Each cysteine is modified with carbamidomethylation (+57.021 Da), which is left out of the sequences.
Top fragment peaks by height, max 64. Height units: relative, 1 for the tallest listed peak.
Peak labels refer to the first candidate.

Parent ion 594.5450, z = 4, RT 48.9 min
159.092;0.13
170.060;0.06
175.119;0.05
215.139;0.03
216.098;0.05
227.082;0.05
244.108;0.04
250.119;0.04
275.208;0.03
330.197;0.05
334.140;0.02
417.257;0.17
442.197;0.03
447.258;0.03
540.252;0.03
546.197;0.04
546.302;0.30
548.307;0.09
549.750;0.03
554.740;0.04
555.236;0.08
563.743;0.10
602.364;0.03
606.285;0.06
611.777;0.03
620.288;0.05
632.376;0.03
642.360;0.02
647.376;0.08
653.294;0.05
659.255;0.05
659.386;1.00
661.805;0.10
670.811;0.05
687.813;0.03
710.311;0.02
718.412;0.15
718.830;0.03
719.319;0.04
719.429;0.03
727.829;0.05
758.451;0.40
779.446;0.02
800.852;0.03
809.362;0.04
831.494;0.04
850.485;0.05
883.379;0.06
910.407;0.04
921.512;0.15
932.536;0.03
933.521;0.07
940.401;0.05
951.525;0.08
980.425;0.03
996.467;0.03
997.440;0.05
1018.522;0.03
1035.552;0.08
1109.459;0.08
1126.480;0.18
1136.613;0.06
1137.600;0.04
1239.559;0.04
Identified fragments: y1 +R at 175.119 | y2 +K[GG] at 417.257 | y3 +E at 546.302 | y4 +L at 659.386 | y4++ at 330.197 | y5 +V at 758.451 | y6 +Y at 921.512 | y7 +N at 1035.552 | y8 +T at 1136.613 | b2 +WG at 244.108 | b9 at 910.407 | b10 +S at 997.440 | b11 +E at 1126.480 | b11++ at 563.743 | b12 +I at 1239.559 | b12++ at 620.288 | b13++ +T at 670.811 | b14++ +N at 727.829 | b15++ +Y at 809.362 | y4-NH3 at 642.360 | y7-NH3 at 1018.522 | b5-H2O at 548.307 | b10-NH3 at 980.425 | b11-NH3 at 1109.459 | b11-H2O++ at 554.740 | b11-NH3++ at 555.236 | b12-NH3++ at 611.777 | b13-H2O++ at 661.805 | b14-H2O++ at 718.830 | b14-NH3++ at 719.319 | b15-NH3++ at 800.852 | internal IT at 215.139 | internal TN at 216.098 | immonium W at 159.092
Candidate: WGPPKDDGGSEITNYVLEK[GG]R (near certain)
Mods: a diglycine remnant of ubiquitin on K19; Chemical formula: C104H159N29O35; Error: -1.9 ppm; Share of listed intensity explained: 73%; Cleavages seen: 12 of 19; Measured neutral mass: 2374.151 Da

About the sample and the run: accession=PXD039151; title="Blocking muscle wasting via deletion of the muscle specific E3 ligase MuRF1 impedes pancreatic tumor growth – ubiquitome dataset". The specimen is from Mus musculus. Sample conditions: material: tibialis anterior muscle (pooled); extract: diGly (K-ε-GG) ubiquitin remnant peptide enrichment. Enzyme used for proteolysis: trypsin. Fragmentation was carried out by HCD, with Orbitrap Fusion Lumos as the instrument.